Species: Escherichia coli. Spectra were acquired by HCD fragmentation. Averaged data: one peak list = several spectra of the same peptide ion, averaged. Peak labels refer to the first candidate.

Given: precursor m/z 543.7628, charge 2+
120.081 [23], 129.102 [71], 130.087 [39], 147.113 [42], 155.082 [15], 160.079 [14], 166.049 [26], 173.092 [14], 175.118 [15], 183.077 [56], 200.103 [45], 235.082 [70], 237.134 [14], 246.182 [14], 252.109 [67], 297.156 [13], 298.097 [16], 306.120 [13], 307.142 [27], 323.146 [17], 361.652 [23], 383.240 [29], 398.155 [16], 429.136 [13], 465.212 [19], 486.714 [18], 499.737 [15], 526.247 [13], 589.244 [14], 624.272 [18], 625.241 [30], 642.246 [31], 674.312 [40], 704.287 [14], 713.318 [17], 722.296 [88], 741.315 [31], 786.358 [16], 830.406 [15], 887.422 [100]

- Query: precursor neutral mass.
  By the relation M = (m/z − 1.00728) × 2, M is 1085.511 Da.

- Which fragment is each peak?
  147.113 y1 +K; 246.182 y2 +V; 383.240 y3 +H; 674.312 y5 +MC(+57.02); 830.406 y7 +GV; 887.422 y8 +G; 200.103 b2 +AQ; 704.287 b7; 129.102 y1-H2O; 130.087 y1-NH3; 183.077 b2-NH3; 526.247 b6-H2O; 429.136 int. MC(+57.02)H

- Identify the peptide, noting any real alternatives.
  #1 AQGGVMC(+57.02)HVK 99%

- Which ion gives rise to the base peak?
  m/z 887.422, ion y8, the last 8 residues (GGVMCHVK), charge 1+.

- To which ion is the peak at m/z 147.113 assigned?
  m/z 147.113 is labelled y1, which refers to the last residue (K), charge 1+.